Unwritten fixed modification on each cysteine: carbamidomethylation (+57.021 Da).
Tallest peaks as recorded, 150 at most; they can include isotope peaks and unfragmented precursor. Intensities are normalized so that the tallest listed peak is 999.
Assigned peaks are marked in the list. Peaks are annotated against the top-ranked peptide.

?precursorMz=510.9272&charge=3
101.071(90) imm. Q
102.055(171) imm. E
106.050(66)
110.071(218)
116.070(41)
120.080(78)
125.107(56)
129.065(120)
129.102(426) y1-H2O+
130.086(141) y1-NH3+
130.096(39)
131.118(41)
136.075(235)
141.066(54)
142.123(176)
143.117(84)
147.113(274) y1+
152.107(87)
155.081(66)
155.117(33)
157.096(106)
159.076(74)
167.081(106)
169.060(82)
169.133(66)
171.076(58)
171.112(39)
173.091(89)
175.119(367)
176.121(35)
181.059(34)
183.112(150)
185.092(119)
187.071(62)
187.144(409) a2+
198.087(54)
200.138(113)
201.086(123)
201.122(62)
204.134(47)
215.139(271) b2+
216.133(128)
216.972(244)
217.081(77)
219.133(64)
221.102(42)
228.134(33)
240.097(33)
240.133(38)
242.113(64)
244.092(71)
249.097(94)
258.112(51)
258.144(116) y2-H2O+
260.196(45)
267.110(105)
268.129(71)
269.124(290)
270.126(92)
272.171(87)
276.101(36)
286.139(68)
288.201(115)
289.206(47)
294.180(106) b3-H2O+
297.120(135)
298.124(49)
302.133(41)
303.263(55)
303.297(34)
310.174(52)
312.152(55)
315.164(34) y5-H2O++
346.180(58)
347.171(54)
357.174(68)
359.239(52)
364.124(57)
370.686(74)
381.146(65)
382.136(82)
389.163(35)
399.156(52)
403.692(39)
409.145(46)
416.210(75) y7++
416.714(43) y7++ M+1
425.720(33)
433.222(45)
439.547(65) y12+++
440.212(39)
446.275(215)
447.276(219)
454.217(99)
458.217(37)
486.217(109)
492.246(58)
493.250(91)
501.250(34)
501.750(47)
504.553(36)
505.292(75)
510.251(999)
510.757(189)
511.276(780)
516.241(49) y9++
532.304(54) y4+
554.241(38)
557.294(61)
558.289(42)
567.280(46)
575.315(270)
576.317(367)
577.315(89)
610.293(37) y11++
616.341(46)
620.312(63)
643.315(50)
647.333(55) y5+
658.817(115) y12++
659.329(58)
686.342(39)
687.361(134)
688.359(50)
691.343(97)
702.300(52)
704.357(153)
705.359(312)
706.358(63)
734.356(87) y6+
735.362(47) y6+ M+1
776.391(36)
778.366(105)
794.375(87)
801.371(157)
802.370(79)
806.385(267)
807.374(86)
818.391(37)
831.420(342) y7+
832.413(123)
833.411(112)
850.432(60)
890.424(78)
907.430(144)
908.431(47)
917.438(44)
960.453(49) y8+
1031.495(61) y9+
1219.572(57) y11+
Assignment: LTPSTAEPSDQKEK
Probability correct: 99%
Mods: none
Chemical formula: C64H107N17O26
Mass error: +1.6 ppm
Intensity explained: 20%
Precursor neutral mass: 1529.760 Da
Specificity: one end was not made by the enzyme

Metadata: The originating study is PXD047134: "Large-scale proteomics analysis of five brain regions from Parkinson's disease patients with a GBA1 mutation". Sample: Homo sapiens. Sample conditions: material: brain tissue; clinical group: idiopathic Parkinson's disease. Enzyme: trypsin. Instrument used: Q Exactive HF. Fragmentation used: HCD.